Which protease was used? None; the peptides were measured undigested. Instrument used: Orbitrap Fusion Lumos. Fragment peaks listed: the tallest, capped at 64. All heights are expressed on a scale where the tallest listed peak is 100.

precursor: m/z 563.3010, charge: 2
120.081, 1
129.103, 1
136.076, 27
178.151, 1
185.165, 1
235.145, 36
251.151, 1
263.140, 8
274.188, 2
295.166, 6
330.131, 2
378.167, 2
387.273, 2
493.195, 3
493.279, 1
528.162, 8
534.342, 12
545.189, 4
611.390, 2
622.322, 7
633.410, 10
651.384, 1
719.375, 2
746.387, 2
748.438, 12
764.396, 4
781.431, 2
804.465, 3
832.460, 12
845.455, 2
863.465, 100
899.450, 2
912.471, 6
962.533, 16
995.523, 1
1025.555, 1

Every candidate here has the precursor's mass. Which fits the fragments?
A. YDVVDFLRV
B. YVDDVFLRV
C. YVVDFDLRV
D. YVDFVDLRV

Best fit: B
Count of matched b and y ions: 6 for A, 10 for B, 6 for C and 7 for D.

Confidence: 99%
Peak assignments: 120.081: immonium F, 136.076: immonium Y, 235.145: a2+, 263.140: b2+, 274.188: y2+, 330.131: VDD internal, 378.167: b3+, 387.273: y3+, 493.195: b4+, 534.342: y4+, 633.410: y5+, 748.438: y6+, 845.455: y7-H2O+, 863.465: y7+, 962.533: y8+